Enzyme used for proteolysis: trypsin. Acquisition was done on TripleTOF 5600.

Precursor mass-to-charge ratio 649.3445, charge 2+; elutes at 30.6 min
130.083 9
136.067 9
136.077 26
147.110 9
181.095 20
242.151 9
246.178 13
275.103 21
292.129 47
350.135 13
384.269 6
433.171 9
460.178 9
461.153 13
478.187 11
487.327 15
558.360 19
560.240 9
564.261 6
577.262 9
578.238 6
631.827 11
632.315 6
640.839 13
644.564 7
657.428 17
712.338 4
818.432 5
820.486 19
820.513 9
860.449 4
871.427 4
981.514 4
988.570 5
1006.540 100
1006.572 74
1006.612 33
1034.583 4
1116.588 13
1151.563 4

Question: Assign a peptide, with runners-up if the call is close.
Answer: YQGEYVAGLAVK (confidence 99%)

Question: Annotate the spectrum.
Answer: [(136.08, "imm Y"), (147.11, "y(1)"), (242.15, "internal AGL"), (246.18, "y(2)"), (275.10, "b(2)-NH3"), (292.13, "b(2)"), (350.14, "internal GEY"), (460.18, "b(4)-H2O"), (478.19, "b(4)"), (487.33, "y(5)"), (558.36, "y(6)"), (640.84, "prec-NH3 2+"), (657.43, "y(7)"), (820.49, "y(8)"), (1006.57, "y(10)"), (1116.59, "y(11)-H2O"), (1151.56, "b(11)")]

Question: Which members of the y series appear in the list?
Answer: y1, y2, y5, y6, y7, y8 and y10.

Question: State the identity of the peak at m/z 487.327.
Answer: m/z: 487.327 | Ion: y(5) | Description: the last 5 residues (GLAVK), charge 1+

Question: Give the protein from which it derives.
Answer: NAD(P)H dehydrogenase (quinone) (Z1423/Z1504, Q8X4B4, Escherichia coli), residues 184 to 195; it is shared, with other genes numbering 1.

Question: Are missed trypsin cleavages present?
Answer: None were missed.